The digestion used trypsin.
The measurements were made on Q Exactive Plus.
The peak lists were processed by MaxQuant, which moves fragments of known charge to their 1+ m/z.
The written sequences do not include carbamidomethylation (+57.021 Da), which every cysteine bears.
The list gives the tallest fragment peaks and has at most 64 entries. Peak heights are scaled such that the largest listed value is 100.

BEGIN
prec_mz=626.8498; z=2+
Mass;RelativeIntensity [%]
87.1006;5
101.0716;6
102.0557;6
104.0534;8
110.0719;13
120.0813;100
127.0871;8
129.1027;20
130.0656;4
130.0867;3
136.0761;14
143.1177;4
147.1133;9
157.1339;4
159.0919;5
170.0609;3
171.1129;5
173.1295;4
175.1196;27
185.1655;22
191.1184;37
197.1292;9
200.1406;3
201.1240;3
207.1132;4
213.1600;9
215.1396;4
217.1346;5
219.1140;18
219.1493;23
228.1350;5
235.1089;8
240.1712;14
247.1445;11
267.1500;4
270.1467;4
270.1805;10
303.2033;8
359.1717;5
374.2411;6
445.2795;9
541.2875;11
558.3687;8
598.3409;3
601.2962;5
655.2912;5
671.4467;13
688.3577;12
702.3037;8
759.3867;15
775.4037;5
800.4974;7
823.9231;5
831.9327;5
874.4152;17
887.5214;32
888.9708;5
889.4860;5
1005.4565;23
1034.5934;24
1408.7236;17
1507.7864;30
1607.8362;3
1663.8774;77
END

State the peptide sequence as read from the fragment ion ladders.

The precursor ion (m/z 626.8498, charge 2+) has a neutral mass of 1251.685 Da.

y ladder, starting at 19.018 for water plus a proton, read from the C-terminus:
y1 147.1133: +128.0955 = K
y 303.2033: +156.0900 = a gap, perhaps R, or G + V
y 374.2411: +71.0378 = A
y 445.2795: +71.0384 = A
y 558.3687: +113.0892 = L/I
y 671.4467: +113.0780 = L/I
y 800.4974: +129.0507 = E
y 887.5214: +87.0240 = S
y 1034.5934: +147.0720 = F
From the end of the y ladder to the whole peptide (MH+): 218.10 = a gap, perhaps A + F

These steps get as far as [gap 218.10]FSELLAA[gap 156.0900]K, leaving the gaps open. Mass does not tell L from I, so L stands for either.

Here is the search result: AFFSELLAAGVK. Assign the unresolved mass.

AF weighs 218.106, for the gap of 218.10.
GV weighs 156.090, for the gap of 156.0900.
Whole peptide: calculated 1251.686 Da, measured 1251.685.

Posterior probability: 99%
Peak labels:
102.0557,immonium E
120.0813,immonium F
129.1027,y1-H2O
130.0867,y1-NH3
147.1133,y1
191.1184,a2
219.1140,b2
228.1350,internal AGV
303.2033,y3
374.2411,y4
445.2795,y5
558.3687,y6
671.4467,y7
800.4974,y8
887.5214,y9
1034.5934,y10